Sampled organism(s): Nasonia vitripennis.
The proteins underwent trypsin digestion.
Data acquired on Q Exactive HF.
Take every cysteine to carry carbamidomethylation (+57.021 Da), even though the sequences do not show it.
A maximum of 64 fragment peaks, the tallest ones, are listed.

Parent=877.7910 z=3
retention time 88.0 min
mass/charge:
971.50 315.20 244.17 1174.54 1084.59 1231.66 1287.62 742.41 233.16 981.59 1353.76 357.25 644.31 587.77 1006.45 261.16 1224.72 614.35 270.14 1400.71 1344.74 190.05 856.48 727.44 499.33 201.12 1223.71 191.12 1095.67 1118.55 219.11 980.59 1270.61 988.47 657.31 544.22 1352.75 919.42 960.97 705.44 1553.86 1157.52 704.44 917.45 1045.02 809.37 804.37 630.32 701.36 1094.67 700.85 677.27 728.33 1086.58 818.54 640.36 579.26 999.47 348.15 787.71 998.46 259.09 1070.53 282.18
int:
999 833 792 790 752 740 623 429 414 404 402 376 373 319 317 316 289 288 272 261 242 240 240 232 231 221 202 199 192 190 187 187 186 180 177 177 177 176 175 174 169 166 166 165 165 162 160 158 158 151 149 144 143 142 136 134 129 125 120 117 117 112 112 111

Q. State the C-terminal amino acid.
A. K, lysine.

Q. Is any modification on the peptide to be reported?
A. None.

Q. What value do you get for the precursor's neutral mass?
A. 2630.351 Da, from (m/z − 1.00728) × 3.

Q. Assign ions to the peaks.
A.
a2: 191.12
b2: 219.11
int. IF-CO: 233.16
y2: 244.17
int. EE: 259.09
int. IF: 261.16
int. PAI: 282.18
y3: 315.20
b3: 348.15
y5: 499.33
b11-NH3++: 579.26
b11++: 587.77
y6: 614.35
b12++: 644.31
b6: 677.27
b13++: 700.85
b13++ 13C: 701.36
y7: 727.44
y8: 856.48
b8: 919.42
y9: 971.50
b9: 1006.45
y10: 1084.59
b11-NH3: 1157.52
b11: 1174.54
y11: 1231.66
b12: 1287.62
y12: 1344.74
b13: 1400.71

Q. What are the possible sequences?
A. AFEEAEKNSPAIIFIDELDAIAPK
Confidence: 0.99
Alternative assignments: n/a

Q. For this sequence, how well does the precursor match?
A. The calculated value is m/z 877.7899, and the resulting error is +1.2 ppm.

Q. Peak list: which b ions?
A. b2, b3, b6, b8, b9, b11, b12 and b13.

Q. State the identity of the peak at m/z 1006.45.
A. The identity of the m/z 1006.45 peak is b9: the first 9 residues (AFEEAEKNS), charge 1+.

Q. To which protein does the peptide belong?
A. vesicle-fusing ATPase (A0A7M7G6V3), residues 287 to 310.